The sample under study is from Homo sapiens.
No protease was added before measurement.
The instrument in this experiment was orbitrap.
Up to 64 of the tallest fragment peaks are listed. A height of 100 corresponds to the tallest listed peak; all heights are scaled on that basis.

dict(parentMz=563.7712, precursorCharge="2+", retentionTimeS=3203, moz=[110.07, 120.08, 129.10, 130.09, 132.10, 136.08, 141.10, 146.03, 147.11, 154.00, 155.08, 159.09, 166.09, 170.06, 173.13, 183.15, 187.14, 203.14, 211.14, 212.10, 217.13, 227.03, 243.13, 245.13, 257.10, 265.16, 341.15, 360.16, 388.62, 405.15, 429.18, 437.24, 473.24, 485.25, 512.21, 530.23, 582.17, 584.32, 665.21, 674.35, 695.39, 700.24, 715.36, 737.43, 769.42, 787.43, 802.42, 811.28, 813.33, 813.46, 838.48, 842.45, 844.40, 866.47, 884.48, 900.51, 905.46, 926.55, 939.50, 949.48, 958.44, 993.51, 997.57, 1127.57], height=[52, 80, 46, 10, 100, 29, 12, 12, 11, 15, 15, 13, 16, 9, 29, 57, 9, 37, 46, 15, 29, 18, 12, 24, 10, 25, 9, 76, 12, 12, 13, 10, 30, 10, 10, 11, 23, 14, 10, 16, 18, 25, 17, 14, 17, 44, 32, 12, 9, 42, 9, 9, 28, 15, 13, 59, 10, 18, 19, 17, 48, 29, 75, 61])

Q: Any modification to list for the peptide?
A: None.

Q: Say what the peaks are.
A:
120.08  Imm-F
136.08  Imm-Y
141.10  a2
166.09  y1
485.25  y3
584.32  y4
715.36  y5
844.40  y6
958.44  y7

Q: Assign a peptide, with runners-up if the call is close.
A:
1. APNEMVYRF (prob. 0.99)

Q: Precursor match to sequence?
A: Error in ppm: +0.1 (calculated m/z 563.7711).